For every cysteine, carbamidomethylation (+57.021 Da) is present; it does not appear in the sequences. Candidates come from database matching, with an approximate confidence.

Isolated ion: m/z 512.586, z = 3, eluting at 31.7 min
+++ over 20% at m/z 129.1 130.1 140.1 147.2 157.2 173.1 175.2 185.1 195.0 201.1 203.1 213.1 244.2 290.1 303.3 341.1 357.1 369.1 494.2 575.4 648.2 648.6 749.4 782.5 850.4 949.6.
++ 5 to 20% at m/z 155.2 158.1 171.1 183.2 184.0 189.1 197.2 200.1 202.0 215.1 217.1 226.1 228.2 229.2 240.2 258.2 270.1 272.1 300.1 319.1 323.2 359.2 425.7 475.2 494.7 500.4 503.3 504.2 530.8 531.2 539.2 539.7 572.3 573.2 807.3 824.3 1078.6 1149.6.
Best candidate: ETGVAEVTTSEEKR
Reliability: 0.99
PTMs: none | Formula: C62H106N18O27 | Theoretical neutral mass: 1534.7475 Da | Share of listed intensity explained: 34% | Taxon: Prymnesium parvum | Measured neutral mass: 1534.736 Da | Residues whose order the peaks leave open: E1-V4, S10-E12
Annotated peaks:
175.2  y1
303.3  y2
648.6  y5
749.4  y6
850.4  y7
425.7  y7^2
949.6  y8
475.2  y8^2
1078.6  y9
539.7  y9^2
1149.6  y10
575.4  y10^2
157.2  y1-H2O
213.1  b2-H2O
270.1  b3-H2O
369.1  b4-H2O
203.1  a2

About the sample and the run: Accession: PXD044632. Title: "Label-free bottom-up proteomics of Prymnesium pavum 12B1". This one is from Prymnesium parvum. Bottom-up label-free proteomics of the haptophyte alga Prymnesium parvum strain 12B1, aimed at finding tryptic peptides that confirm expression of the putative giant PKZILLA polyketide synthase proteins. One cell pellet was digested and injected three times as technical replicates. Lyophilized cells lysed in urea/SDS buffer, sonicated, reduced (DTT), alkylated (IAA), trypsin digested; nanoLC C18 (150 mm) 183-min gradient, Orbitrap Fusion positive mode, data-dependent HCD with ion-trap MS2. Recorded for this sample: strain: 12B1; material: lyophilized cell pellet; extract: tryptic peptides (urea/SDS lysate). Proteins were digested with trypsin. Measured on Orbitrap Fusion (HCD). Fragments were measured at unit resolution, so match them within 0.5 m/z.